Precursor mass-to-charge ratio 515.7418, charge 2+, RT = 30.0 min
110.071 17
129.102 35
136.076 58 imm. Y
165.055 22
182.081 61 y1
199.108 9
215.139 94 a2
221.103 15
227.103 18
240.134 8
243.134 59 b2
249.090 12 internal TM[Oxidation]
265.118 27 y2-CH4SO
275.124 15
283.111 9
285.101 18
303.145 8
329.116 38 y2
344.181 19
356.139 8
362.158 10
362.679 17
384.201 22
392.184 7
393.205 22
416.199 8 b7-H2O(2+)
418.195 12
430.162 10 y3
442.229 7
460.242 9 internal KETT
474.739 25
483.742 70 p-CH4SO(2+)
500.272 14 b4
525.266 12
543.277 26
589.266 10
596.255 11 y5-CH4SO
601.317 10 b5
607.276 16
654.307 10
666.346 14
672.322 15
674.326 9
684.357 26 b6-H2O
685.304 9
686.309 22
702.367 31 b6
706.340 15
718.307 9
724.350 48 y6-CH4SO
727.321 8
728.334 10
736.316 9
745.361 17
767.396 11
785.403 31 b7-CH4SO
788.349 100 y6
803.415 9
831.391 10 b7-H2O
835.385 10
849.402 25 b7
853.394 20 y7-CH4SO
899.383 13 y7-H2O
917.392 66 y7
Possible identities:
#1 LEKETTM[Oxidation]Y, 0.99
Precursor error: +0.2 ppm | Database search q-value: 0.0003 | Protein: Alpha-taxilin (TXLNA, P40222) | Order taken from the database: K3-E4

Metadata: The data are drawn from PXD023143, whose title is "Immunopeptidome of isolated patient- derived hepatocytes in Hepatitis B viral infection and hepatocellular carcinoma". The sample is from Homo sapiens. Conditions of this sample: extract: HLA-I bound peptides (immunoprecipitation). Measurement was carried out with no protease digestion. Data were collected with HCD fragmentation on Orbitrap Fusion Lumos.